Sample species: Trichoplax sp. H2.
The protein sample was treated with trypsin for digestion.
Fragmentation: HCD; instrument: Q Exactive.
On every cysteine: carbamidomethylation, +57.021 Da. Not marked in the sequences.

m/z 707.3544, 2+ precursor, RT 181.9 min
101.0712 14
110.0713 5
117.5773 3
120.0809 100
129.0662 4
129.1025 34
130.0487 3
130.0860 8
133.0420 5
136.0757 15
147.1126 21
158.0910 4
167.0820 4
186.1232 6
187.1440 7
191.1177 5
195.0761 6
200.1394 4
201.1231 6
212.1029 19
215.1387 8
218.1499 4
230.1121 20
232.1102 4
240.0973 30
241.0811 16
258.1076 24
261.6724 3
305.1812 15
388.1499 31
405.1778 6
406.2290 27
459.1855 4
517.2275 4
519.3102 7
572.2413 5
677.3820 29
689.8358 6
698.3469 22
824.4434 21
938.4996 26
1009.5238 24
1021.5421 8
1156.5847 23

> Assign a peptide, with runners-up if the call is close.
QEFANFGTITSAK
How sure: high, 99%
Also possible: none

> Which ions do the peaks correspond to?
y1 +K at 147.1126, y2 +A at 218.1499, y3 +S at 305.1812, y4 +T at 406.2290, y5 +I at 519.3102, y7 +GT at 677.3820, y8 +F at 824.4434, y9 +N at 938.4996, y10 +A at 1009.5238, y11 +F at 1156.5847, b2 +QE at 258.1076, b3 +F at 405.1778, y1-H2O at 129.1025, y1-NH3 at 130.0860, y2-H2O at 200.1394, y2-NH3 at 201.1231, b2-H2O at 240.0973, b2-NH3 at 241.0811, b3-NH3 at 388.1499, b4-NH3 at 459.1855, b5-H2O at 572.2413, a1 at 101.0712, a2 at 230.1121, precursor-H2O 2+ at 698.3469, int TI-CO at 187.1440, int TI at 215.1387, imm(F) at 120.0809

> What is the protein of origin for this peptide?
Polyadenylate-binding protein (TRIADDRAFT_27786, B3S125, Trichoplax adhaerens), residues 321 to 333.

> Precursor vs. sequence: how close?
Calculated m/z 707.3541 implies an error of +0.5 ppm.

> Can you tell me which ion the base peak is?
m/z 120.0809 is assigned as imm(F), that is, the immonium ion of phenylalanine.